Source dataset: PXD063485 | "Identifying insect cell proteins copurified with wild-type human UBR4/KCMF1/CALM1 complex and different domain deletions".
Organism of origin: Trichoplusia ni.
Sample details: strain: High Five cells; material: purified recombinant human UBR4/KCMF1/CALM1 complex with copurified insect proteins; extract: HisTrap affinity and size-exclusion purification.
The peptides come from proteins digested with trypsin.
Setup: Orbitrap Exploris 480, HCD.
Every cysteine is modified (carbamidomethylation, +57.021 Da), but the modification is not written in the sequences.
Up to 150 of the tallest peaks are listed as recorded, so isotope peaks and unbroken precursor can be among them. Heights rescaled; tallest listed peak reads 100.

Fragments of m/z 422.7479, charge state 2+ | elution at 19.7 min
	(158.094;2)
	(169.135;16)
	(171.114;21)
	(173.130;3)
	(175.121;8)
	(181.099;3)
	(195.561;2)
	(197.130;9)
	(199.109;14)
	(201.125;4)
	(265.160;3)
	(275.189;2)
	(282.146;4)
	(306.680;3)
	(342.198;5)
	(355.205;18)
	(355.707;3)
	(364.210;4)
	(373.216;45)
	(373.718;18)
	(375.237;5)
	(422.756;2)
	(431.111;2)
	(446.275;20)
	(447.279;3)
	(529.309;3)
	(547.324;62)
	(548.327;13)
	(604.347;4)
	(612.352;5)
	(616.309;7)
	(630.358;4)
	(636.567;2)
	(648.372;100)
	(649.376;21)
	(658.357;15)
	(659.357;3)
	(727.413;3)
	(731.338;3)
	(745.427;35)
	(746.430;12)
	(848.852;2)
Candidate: VPTTATVR [99%]
Chemical formula: C36H65N11O12
Calculated monoisotopic mass: 843.4814 Da
Precursor mass error: -0.2 ppm
Bonds covered: 6 of 7
Organism: Trichoplusia ni
Observed mass: 843.481 Da
Peak labels:
158.094  y1-NH3
169.135  a2
171.114  PT-CO internal
173.130  TV-CO internal
175.121  y1
181.099  PT-H2O internal
197.130  b2
199.109  PT internal
201.125  TV internal
265.160  y5-H2O^2
364.210  y7-H2O^2
373.216  y7^2
373.718  y7^2 13C
375.237  y3
446.275  y4
447.279  y4 13C
529.309  y5-H2O
547.324  y5
548.327  y5 13C
630.358  y6-H2O
648.372  y6
649.376  y6 13C
727.413  y7-H2O
745.427  y7
746.430  y7 13C